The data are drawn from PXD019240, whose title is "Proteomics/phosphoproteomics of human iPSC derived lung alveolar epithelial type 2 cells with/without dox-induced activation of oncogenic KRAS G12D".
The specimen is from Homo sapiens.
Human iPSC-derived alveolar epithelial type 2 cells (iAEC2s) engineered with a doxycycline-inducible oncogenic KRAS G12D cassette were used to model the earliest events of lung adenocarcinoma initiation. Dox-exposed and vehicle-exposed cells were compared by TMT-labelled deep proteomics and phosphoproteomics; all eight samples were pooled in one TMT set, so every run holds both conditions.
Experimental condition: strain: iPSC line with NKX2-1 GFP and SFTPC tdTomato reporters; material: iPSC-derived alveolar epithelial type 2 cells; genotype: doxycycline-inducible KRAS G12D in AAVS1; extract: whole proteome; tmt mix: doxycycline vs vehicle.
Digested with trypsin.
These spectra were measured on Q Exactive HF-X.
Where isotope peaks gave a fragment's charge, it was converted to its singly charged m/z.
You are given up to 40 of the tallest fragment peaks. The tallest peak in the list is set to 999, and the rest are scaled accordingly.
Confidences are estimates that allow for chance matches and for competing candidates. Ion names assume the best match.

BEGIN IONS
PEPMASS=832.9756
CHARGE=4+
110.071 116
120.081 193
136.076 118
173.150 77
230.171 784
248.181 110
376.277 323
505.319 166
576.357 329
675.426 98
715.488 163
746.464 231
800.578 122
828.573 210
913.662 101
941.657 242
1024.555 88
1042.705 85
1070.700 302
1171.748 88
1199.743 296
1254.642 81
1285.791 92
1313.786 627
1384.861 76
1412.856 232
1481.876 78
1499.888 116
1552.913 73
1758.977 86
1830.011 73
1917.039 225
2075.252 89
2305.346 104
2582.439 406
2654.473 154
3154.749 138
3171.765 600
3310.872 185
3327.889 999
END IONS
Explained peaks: 376.277 y1 +K[TMT6plex], 505.319 y2 +E, 576.357 y3 +A, 675.426 y4 +V, 746.464 y5 +A, 1024.555 y7 +YD, 1254.642 y9 +TE, 1758.977 y11 +FK[TMT6plex], 1830.011 y12 +A, 1917.039 y13 +S, 715.488 b2 +[TMT6plex]-QK[TMT6plex], 828.573 b3 +L, 941.657 b4 +L, 1070.700 b5 +E, 1199.743 b6 +E, 1313.786 b7 +N, 1412.856 b8 +V, 1499.888 b9 +S, 2075.252 b12 +AFK[TMT6plex], 2305.346 b14 +TE, 2654.473 b17 +YDA, 1481.876 b9-H2O, 1552.913 b10-H2O, 800.578 a3, 913.662 a4, 1042.705 a5, 1171.748 a6, 1285.791 a7, 1384.861 a8, 120.081 imm F, 136.076 imm Y, 230.171 intact tag
Match: [TMT6plex]-QK[TMT6plex]LLEENVSAFK[TMT6plex]TEYDAVAEK[TMT6plex]
Confidence: near certain, 99%
Modified residues: a TMT 6/10/11-plex tag on the N-terminus, a TMT 6/10/11-plex tag on K2, a TMT 6/10/11-plex tag on K12 and a TMT 6/10/11-plex tag on K21 | Theoretical neutral mass: 3327.8737 Da | Precursor error: -0.1 ppm | Protein's organism: Homo sapiens | Measured neutral mass: 3327.873 Da